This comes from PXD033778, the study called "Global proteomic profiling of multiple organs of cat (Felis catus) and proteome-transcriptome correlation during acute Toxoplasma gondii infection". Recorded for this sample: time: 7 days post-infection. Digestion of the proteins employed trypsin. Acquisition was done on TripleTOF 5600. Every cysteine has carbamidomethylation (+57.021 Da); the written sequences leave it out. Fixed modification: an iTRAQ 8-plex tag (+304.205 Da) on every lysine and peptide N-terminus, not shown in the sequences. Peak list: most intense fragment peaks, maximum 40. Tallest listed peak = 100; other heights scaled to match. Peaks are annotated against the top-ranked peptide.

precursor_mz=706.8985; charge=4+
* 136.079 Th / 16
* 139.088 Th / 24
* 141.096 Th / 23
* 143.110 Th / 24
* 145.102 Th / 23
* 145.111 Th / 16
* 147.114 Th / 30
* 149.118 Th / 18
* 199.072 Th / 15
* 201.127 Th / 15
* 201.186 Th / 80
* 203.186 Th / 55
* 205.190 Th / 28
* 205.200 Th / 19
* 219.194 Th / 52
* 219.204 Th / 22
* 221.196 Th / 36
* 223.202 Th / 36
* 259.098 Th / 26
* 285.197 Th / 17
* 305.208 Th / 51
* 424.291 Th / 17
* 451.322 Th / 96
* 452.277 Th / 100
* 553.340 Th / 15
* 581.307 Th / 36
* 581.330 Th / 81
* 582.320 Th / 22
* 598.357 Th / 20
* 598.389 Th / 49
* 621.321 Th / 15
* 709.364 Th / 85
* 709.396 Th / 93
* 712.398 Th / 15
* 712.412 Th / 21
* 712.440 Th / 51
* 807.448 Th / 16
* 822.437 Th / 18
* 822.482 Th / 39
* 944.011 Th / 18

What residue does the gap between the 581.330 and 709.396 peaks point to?
Peak-to-peak difference 128.066; matches glutamine (Q), residue mass 128.059.

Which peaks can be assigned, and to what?
mz,ion
424.291,a1
451.322,y1
452.277,b1
553.340,a2
581.330,b2
598.389,y2
709.396,b3
712.440,y3
822.482,b4
944.011,b11(2+)

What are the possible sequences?
#1 FEQLSESAKEELINFK - 0.99

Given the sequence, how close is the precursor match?
theoretical_mz=706.9019; error=-4.9 ppm.

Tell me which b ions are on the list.
b1, b2, b3, b4 and b11.

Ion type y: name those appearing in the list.
y1, y2 and y3.

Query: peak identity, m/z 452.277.
m/z 452.277 is identified as b1, representing the first residue (F), charge 1+.